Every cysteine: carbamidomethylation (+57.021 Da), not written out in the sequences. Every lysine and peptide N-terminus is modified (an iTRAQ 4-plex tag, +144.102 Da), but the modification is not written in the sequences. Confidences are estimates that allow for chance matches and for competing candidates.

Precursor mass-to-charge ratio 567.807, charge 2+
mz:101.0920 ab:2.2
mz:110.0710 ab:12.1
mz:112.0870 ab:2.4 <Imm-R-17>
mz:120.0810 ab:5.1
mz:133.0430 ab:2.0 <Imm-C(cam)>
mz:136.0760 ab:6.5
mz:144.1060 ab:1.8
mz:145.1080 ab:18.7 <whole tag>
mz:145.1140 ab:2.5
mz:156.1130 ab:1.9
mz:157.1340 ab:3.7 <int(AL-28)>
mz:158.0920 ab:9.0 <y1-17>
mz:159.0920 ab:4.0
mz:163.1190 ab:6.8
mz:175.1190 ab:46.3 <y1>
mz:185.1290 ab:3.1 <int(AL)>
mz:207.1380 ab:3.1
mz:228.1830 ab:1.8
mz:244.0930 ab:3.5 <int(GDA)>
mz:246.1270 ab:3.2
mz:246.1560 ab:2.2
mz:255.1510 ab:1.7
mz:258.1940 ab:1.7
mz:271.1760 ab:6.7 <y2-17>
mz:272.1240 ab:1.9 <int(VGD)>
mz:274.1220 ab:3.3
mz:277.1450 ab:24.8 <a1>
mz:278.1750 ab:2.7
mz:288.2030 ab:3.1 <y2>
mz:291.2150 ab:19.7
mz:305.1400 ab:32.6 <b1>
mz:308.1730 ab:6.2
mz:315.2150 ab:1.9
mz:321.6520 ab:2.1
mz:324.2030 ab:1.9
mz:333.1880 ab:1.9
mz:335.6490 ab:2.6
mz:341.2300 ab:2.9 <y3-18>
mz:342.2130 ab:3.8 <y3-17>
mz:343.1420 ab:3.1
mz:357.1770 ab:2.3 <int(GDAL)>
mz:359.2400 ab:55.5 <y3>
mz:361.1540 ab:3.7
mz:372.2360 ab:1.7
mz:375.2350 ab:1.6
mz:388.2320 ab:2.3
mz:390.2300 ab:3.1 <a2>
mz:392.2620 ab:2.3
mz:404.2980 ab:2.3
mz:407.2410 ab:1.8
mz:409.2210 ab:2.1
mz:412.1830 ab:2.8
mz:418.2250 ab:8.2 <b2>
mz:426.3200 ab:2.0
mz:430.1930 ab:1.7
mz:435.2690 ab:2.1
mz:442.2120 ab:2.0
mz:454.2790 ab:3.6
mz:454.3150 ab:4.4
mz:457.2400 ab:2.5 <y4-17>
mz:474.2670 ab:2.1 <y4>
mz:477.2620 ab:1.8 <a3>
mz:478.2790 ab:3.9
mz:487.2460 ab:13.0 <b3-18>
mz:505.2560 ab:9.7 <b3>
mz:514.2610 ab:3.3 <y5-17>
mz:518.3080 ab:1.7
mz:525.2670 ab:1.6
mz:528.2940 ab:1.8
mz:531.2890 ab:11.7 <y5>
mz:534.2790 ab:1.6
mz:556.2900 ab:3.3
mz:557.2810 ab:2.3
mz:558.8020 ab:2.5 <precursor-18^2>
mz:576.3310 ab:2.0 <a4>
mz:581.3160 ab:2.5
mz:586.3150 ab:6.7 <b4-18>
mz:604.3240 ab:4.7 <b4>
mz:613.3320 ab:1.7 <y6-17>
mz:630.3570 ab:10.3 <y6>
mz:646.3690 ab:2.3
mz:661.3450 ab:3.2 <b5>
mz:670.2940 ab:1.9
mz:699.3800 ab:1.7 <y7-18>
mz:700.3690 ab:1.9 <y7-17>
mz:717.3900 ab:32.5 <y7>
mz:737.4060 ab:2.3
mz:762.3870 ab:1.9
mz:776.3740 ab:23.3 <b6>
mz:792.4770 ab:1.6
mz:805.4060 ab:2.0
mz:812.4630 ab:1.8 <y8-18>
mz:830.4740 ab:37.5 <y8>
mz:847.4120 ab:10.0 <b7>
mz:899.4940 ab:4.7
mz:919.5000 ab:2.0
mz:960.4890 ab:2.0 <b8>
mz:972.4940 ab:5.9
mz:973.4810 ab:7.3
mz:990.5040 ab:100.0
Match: CLSVGDALR
Probability correct: 99%
Mods: only the fixed ones
Elemental formula: C44[13C]3H83N14[15N]O15S
Share of listed intensity explained: 59%
Backbone bonds with an ion: 8 of 8
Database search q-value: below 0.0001
Taxon: Mus musculus
Order not fixed by the main ion series: none

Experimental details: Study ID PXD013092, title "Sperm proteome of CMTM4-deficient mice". Sample: Mus musculus. Conditions of this sample: material: sperm; itraq mix: Cmtm4 knockout and wild type. Enzymatic digestion was performed using trypsin. The mass spectrometer used for acquisition was Q Exactive.